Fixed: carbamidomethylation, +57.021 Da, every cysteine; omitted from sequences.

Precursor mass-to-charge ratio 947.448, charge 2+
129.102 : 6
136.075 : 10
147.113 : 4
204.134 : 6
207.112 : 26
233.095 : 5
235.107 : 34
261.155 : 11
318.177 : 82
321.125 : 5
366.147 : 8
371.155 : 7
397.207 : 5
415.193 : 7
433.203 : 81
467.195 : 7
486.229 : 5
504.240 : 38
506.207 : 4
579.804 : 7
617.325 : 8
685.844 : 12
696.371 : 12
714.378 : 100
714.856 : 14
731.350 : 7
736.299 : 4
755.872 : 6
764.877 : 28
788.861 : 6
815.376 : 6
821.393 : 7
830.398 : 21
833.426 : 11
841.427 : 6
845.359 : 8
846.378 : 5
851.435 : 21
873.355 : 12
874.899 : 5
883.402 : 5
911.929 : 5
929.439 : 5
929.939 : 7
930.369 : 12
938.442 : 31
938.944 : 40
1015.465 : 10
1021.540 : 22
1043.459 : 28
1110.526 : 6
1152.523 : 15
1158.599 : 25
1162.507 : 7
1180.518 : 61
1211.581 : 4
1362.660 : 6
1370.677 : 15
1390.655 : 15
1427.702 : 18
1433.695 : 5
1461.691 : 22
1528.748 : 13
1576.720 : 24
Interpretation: AYMTGPDHGIHPLAN[+0.9840]GGGK
Est. probability: 99%
Alternative assignments: n/a
Elemental formula: C82H124N24O26S
Share of listed intensity explained: 90%
Cleavages seen: 17 of 18
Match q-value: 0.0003
Measured neutral mass: 1892.881 Da
Explained peaks:
| m/z | ion |
|---|---|
| 147.113 | y1 |
| 204.134 | y2 |
| 261.155 | y3 |
| 318.177 | y4 |
| 433.203 | y5 |
| 504.240 | y6 |
| 617.325 | y7 |
| 714.378 | y8 |
| 851.435 | y9 |
| 1021.540 | y11 |
| 1158.599 | y12 |
| 579.804 | y12^2 |
| 1370.677 | y14 |
| 685.844 | y14^2 |
| 1427.702 | y15 |
| 1528.748 | y16 |
| 764.877 | y16^2 |
| 830.398 | y17^2 |
| 911.929 | y18^2 |
| 235.107 | b2 |
| 366.147 | b3 |
| 467.195 | b4 |
| 736.299 | b7 |
| 873.355 | b8 |
| 930.369 | b9 |
| 1043.459 | b10 |
| 1180.518 | b11 |
| 1390.655 | b13 |
| 1461.691 | b14 |
| 731.350 | b14^2 |
| 1576.720 | b15 |
| 788.861 | b15^2 |
| 129.102 | y1-H2O |
| 755.872 | y16-H2O^2 |
| 821.393 | y17-H2O^2 |
| 506.207 | b5-H2O |
| 1162.507 | b11-H2O |
| 207.112 | a2 |
| 845.359 | a8 |
| 1015.465 | a10 |
| 1152.523 | a11 |
| 1362.660 | a13 |
| 1433.695 | a14 |
| 938.442 | prec-H2O^2 |
| 233.095 | int MT |
| 371.155 | int TGPD |
| 397.207 | int PLAN[+0.9840] |
| 136.075 | imm Y |
| 938.944 | prec-H2O^2 isotope |

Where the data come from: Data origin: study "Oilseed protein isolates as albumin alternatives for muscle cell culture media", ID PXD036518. Recorded for this sample: organism: Brassica napus; material: rapeseed protein isolate; extract: alkaline extraction, acid precipitation, soluble at pH 7.2, ultrafiltration 3 kDa. Protein cleavage by trypsin. Fragmentation by HCD; spectra measured on Orbitrap Exploris 480.